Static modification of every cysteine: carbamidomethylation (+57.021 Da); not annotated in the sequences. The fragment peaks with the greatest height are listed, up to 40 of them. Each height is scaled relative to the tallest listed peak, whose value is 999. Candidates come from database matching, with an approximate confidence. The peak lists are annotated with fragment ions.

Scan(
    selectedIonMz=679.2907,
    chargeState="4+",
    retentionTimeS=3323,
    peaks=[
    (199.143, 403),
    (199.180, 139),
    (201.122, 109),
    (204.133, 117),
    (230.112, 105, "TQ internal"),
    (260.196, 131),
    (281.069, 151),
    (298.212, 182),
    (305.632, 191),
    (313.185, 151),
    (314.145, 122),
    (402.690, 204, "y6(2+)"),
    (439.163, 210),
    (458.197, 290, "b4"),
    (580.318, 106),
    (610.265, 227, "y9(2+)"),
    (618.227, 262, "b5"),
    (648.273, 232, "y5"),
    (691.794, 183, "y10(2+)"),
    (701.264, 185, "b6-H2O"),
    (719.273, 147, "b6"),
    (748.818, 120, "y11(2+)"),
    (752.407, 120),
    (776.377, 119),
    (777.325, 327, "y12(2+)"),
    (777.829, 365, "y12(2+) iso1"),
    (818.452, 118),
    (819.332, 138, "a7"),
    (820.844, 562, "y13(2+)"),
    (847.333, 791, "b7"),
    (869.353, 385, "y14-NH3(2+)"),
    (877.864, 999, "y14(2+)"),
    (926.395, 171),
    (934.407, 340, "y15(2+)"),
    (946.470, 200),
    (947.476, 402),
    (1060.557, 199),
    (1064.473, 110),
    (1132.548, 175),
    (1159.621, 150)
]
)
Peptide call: GREDCTQINSGNYWNDRPCTDR, very high, 99%
Elemental formula: C108H164N38O41S2
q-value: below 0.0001
Protein match: Galactose-specific lectin nattectin-like (LOC115584950, A0A671U3V0)
Precursor neutral mass: 2713.134 Da

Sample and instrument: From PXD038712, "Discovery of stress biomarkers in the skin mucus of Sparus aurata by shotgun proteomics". The sample derives from Sparus aurata. The sample: material: skin mucus; treatment: hypoxia. Protein cleavage by trypsin. Mass spectrometer: Q Exactive.